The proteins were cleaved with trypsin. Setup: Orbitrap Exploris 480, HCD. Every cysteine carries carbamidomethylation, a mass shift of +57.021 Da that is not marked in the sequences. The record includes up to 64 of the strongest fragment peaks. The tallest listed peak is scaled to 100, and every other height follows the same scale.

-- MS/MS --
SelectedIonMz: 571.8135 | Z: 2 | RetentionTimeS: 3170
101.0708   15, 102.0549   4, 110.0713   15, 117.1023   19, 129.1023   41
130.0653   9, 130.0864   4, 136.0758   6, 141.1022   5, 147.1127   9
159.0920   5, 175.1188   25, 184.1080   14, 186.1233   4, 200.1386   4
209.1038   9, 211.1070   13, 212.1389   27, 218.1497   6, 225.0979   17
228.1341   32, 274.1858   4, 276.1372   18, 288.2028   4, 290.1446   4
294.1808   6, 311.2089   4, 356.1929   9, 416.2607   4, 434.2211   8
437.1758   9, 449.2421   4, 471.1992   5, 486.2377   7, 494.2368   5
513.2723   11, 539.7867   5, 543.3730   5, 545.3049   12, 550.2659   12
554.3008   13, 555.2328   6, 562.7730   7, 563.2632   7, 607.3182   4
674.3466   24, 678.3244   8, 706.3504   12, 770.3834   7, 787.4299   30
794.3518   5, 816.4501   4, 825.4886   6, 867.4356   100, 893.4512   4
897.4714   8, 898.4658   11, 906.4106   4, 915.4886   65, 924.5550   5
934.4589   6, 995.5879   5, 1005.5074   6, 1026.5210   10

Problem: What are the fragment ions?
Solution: 175.12 is y(1) +R | 288.20 is y(2) +L | 416.26 is y(3) +Q | 545.30 is y(4) +E | 674.35 is y(5) +E | 787.43 is y(6) +L | 915.49 is y(7) +Q | 228.13 is b(2) +VQ | 356.19 is b(3) +Q | 897.47 is y(7)-H2O | 898.47 is y(7)-NH3 | 449.24 is y(7)-H2O^2 | 1026.52 is y(8)-NH3 | 513.27 is y(8)-H2O^2 | 211.11 is b(2)-NH3 | 200.14 is a(2) | 101.07 is Q immonium | 102.05 is E immonium

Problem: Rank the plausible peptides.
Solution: VQQLEEQLR (very high)

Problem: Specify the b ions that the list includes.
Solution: b2 and b3.

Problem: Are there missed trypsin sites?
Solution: There are none.

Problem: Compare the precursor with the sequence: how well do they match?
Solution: Taking 571.8118 as the calculated m/z, the error equals +2.9 ppm.